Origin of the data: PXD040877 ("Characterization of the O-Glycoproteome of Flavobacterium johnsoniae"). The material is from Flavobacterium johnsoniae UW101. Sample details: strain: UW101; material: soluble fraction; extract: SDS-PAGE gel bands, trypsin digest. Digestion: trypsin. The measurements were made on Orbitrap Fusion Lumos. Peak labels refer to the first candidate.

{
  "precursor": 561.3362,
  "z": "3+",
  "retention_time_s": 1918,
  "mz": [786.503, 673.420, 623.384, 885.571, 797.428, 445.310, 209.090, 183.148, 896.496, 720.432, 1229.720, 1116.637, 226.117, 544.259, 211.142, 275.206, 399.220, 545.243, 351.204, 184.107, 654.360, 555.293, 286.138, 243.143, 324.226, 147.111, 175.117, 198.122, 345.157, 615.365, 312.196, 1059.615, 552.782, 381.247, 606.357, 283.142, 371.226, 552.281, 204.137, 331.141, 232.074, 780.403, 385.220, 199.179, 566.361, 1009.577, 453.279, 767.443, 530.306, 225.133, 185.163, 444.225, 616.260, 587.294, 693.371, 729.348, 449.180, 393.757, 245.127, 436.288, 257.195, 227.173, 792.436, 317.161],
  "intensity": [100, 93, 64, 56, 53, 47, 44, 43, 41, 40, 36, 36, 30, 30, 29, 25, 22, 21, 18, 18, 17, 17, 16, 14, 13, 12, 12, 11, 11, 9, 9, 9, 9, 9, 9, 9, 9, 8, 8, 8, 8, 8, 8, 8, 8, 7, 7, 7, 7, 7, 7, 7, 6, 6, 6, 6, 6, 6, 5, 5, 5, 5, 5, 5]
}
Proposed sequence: not identified